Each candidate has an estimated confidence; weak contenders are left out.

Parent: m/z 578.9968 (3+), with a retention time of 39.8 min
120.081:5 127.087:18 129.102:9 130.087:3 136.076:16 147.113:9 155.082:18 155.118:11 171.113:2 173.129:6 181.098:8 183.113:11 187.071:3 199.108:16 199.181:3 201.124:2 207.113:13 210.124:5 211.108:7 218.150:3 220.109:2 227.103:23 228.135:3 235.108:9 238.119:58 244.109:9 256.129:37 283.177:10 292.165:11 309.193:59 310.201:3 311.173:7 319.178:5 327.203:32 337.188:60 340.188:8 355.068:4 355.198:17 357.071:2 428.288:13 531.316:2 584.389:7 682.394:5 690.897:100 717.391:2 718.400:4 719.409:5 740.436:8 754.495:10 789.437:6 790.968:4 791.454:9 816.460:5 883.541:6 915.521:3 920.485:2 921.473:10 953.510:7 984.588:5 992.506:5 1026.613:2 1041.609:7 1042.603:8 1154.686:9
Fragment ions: 147.113 -> y1 +K, 218.150 -> y2 +A, 428.288 -> y4 +PL, 584.389 -> y5 +R, 754.495 -> y7 +GL, 883.541 -> y8 +E, 984.588 -> y9 +T, 1041.609 -> y10 +G, 1154.686 -> y11 +L, 690.897 -> y13^2+ +PE, 740.436 -> y14^2+ +V, 155.082 -> b2 +GP, 256.129 -> b3 +T, 355.198 -> b4 +V, 129.102 -> y1-18, 130.087 -> y1-17, 201.124 -> y2-17, 238.119 -> b3-18, 337.188 -> b4-18, 127.087 -> a2, 228.135 -> a3, 327.203 -> a4, 171.113 -> internal-LG, 181.098 -> internal-PT-18, 187.071 -> internal-EG, 199.108 -> internal-PT, 227.103 -> internal-PE, 340.188 -> internal-PEL, 1042.603 -> y10 isotope
Best hit: GPTVPELGTEGLRPLAK 99%
Modifications: none | Calculated monoisotopic mass: 1733.9676 Da | Precursor mass error: +0.6 ppm | Explained intensity: 65% | Taxon: Homo sapiens | Neutral mass: 1733.969 Da | Order not fixed by the main ion series: G1-P2, P5-E6, G11-L12, P14-L15

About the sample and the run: Species: Homo sapiens. The data were collected using HCD fragmentation.